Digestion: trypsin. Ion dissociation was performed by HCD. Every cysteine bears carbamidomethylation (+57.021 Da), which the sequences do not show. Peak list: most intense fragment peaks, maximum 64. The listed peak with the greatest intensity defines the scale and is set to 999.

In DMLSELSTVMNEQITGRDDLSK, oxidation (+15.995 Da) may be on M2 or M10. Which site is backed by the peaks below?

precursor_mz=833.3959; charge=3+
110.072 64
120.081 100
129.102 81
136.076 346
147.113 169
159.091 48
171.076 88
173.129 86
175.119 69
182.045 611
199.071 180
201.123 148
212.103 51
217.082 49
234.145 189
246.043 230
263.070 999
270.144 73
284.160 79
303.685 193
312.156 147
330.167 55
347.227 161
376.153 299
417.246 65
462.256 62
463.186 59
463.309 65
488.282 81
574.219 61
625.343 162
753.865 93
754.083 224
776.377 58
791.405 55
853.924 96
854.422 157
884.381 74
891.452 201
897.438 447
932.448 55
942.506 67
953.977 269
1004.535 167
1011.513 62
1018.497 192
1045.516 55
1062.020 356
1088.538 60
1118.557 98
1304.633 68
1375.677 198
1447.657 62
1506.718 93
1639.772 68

The evidence from b2 at 263.070, y16^2+ at 897.438 and y19^2+ at 1062.020 fits M2 and not M10. The modification sits at M2, so the peptide is DM[Oxidation]LSELSTVMNEQITGRDDLSK.

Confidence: 99%
Annotation: y1 (147.11), y2 (234.15), y3 (347.23), y4 (462.26), y8 (891.45), y9 (1004.54), y12 (1375.68), y13 (1506.72), y13^2+ (753.87), y15^2+ (853.92), y16^2+ (897.44), y17^2+ (953.98), y18^2+ (1018.50), y19^2+ (1062.02), y20^2+ (1118.56), b2 (263.07), b3 (376.15), b4 (463.19), y1-18 (129.10), b2-64 (199.07), b3-64 (312.16), b5-18 (574.22), int(LS-28) (173.13), int(LS) (201.12), int(SE) (217.08), int(LSE) (330.17), y15^2+ M+1 (854.42)